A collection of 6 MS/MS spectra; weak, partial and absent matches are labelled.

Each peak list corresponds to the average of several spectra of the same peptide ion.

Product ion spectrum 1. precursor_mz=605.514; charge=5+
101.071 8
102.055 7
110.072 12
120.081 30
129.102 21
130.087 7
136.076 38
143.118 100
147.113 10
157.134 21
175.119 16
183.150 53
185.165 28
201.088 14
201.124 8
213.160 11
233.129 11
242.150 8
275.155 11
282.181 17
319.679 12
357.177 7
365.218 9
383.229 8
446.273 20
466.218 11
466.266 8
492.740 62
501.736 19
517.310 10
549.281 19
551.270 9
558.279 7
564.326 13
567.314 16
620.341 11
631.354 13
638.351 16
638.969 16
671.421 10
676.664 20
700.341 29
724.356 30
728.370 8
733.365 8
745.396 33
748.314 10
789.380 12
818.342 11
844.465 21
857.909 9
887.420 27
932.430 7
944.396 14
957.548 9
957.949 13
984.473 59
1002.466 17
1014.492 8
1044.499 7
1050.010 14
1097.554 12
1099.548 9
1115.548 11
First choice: GIPIATTTAVALAEHHDLDLPYC[Carbamidomethyl]FNRK (prob. 90%)
Interpreted peaks: Imm-E (102.055) | Imm-H (110.072) | Imm-F (120.081) | y1-18 (129.102) | y1-17 (130.087) | Imm-Y (136.076) | a2 (143.118) | y1 (147.113) | int(AE) (201.088) | int(AVA) (242.150) | int(PIA) (282.181) | int(PIAT) (383.229) | y7^2 (492.740) | y8^2 (549.281) | y4 (564.326) | y15^3 (638.969) | y16^3 (676.664) | y17^3 (700.341) | y5 (724.356) | y18^3 (733.365) | y12^2 (789.380) | y13^2 (857.909) | y6 (887.420) | y15^2 (957.949) | y7 (984.473) | y16^2 (1014.492) | y17^2 (1050.010) | y8 (1097.554) | y18^2 (1099.548)

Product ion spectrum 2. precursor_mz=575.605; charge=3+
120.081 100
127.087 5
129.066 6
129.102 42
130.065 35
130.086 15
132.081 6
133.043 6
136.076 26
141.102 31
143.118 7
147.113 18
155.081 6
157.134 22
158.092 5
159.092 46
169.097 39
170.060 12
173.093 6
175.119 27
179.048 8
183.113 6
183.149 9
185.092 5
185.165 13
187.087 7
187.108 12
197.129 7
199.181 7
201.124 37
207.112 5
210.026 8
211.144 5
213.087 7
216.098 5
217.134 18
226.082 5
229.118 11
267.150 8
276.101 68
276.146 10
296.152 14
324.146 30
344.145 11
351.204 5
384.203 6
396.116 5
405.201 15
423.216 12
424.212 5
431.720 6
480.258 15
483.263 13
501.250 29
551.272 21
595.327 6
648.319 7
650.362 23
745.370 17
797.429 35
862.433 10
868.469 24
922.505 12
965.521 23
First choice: HWVQWQDPFPKPC[Carbamidomethyl] (prob. 99%)
Interpreted peaks: Imm-F (120.081) | Imm-C(cam) (133.043) | Imm-W (159.092) | y1 (179.048) | y2 (276.101) | a2 (296.152) | b2 (324.146) | b3-18 (405.201) | b3 (423.216) | y4 (501.250) | b4 (551.272) | y5 (648.319) | y6 (745.370)

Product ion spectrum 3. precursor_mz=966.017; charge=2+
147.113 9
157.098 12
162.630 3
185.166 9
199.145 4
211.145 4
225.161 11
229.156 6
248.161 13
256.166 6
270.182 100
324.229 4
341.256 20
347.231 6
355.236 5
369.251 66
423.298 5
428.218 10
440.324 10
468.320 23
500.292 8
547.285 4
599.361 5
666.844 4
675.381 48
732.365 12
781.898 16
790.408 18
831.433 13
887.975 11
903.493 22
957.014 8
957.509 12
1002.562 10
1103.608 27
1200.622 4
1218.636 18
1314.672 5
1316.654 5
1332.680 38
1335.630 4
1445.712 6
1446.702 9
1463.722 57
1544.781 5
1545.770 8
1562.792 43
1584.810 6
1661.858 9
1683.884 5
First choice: GVLVVMNDTVLDGRDVTK (prob. 99%)
Interpreted peaks: y1 (147.113) | b2 (157.098) | int(VV) (199.145) | y2 (248.161) | b3 (270.182) | a4 (341.256) | y3 (347.231) | b4 (369.251) | a5 (440.324) | b5 (468.320) | b6 (599.361) | y12^2 (666.844) | y6 (675.381) | y13^2 (732.365) | y14^2 (781.898) | y7 (790.408) | y15^2 (831.433) | y16^2 (887.975) | y8 (903.493) | precursor-18^2 (957.014) | precursor-17^2 (957.509) | y9 (1002.562) | y10 (1103.608) | y11-18 (1200.622) | y11 (1218.636) | y12-18 (1314.672) | y12 (1332.680) | y13-18 (1445.712) | y13-17 (1446.702) | y13 (1463.722) | y14-18 (1544.781) | y14-17 (1545.770) | y14 (1562.792) | b15 (1584.810) | y15 (1661.858) | b16 (1683.884)

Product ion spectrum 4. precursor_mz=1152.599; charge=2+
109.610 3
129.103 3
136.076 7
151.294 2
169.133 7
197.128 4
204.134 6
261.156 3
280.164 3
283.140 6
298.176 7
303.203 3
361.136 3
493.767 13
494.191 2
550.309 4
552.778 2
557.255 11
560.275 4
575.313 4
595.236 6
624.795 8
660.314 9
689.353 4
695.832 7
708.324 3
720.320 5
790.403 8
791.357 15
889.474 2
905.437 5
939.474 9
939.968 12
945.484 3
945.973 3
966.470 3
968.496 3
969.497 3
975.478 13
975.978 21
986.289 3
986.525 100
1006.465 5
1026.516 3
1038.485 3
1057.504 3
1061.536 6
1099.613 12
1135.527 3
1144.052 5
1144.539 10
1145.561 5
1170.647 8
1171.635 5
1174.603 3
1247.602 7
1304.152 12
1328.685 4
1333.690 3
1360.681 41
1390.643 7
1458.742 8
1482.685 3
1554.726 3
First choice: GMILPVTSGDYAIPVTNGSGAVGK (prob. 90%)
Interpreted peaks: y1-18 (129.103) | Imm-Y (136.076) | y2 (204.134) | int(PVT-18) (280.164) | int(PVT) (298.176) | y3 (303.203) | int(TSGD) (361.136) | y12^2 (550.309) | int(PVTSGD) (557.255) | y7 (575.313) | y8 (689.353) | y9 (790.403) | y10 (889.474) | y20^2 (945.484) | y20^2 13C (945.973) | y11-17 (969.497) | y11 (986.525) | y12 (1099.613) | y13 (1170.647) | y13 13C (1171.635)

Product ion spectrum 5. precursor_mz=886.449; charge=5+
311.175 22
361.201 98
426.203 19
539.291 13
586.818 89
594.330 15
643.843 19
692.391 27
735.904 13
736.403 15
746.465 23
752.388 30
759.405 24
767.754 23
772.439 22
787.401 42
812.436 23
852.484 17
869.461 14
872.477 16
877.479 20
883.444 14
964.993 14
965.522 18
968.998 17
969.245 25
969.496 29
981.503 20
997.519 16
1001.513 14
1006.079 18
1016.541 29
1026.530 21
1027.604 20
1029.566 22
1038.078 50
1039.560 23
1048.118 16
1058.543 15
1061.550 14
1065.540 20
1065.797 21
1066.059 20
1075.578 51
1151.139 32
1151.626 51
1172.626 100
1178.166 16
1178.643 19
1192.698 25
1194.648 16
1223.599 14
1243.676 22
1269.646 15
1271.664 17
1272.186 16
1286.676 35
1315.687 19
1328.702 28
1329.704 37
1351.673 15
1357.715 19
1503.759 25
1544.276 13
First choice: GLSANLGERPANTFFSDQHPDLKADYILANPPFNLKDWR (prob. 60%)
Interpreted peaks: b4-18 (311.175) | y2 (361.201) | b5-17 (426.203) | b6-17 (539.291) | y9^2 (586.818) | y10^2 (643.843) | y12^2 (735.904) | y12^2 13C (736.403) | y8-17 (1058.543) | y8 (1075.578) | y9 (1172.626) | y10-17 (1269.646) | y10 (1286.676) | y11 (1357.715)

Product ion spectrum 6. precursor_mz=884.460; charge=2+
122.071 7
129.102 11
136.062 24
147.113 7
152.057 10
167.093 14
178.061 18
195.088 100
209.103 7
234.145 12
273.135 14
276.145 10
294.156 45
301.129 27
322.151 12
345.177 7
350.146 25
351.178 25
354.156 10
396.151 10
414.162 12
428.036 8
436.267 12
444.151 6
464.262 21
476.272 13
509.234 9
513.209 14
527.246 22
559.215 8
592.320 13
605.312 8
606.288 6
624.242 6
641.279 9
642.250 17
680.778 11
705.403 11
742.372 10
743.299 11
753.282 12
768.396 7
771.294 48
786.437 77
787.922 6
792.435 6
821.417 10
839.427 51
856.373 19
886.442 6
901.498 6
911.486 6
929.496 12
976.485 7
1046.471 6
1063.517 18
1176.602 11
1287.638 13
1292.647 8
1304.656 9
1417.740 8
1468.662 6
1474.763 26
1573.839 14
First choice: GHVGIQISHPHELESK (prob. 99%)
Interpreted peaks: y1-18 (129.102) | y1 (147.113) | a2 (167.093) | b2 (195.088) | y2 (234.145) | b3-18 (276.145) | b3 (294.156) | int(SHP) (322.151) | y3-18 (345.177) | b4 (351.178) | a5 (436.267) | b5 (464.262) | y4 (476.272) | int(HELE) (509.234) | b6 (592.320) | y5 (605.312) | int(PHELE) (606.288) | b7 (705.403) | y6 (742.372) | b8 (792.435) | y7-18 (821.417) | y7 (839.427) | a9 (901.498) | b9-18 (911.486) | b9 (929.496) | y8 (976.485) | y9 (1063.517) | y10 (1176.602) | y11-17 (1287.638) | b12 (1292.647) | y11 (1304.656) | y12 (1417.740) | y13 (1474.763) | y14 (1573.839)

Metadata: Derived from Escherichia coli. Fragmentation type: HCD.